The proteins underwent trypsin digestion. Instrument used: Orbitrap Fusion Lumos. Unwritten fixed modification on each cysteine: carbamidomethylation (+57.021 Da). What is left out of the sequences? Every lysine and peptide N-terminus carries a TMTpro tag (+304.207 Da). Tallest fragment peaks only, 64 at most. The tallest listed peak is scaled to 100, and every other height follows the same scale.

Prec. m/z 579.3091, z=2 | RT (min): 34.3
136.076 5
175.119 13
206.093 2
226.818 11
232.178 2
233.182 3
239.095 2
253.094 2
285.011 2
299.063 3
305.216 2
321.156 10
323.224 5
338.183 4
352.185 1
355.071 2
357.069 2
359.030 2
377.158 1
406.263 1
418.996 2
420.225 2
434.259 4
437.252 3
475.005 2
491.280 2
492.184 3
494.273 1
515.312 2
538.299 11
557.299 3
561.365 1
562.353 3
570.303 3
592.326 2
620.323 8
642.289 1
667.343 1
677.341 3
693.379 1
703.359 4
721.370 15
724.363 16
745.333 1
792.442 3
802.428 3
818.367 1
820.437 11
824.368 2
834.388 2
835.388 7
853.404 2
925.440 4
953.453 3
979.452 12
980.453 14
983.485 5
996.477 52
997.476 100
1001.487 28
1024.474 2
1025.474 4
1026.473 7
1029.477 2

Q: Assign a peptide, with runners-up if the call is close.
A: EGETVYR
Chance of being right: 0.99

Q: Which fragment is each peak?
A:
175.12,y1
338.18,y2
437.25,y3
538.30,y4
667.34,y5
724.36,y6
434.26,b1
491.28,b2
620.32,b3
721.37,b4
820.44,b5
321.16,y2-NH3
420.23,y3-NH3
703.36,b4-H2O
802.43,b5-H2O
406.26,a1
592.33,a3
693.38,a4
792.44,a5
570.30,prec-H2O²⁺
136.08,immonium Y
305.22,intact tag

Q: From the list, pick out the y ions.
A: y1, y2, y3, y4, y5 and y6.

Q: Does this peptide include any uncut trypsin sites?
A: None present.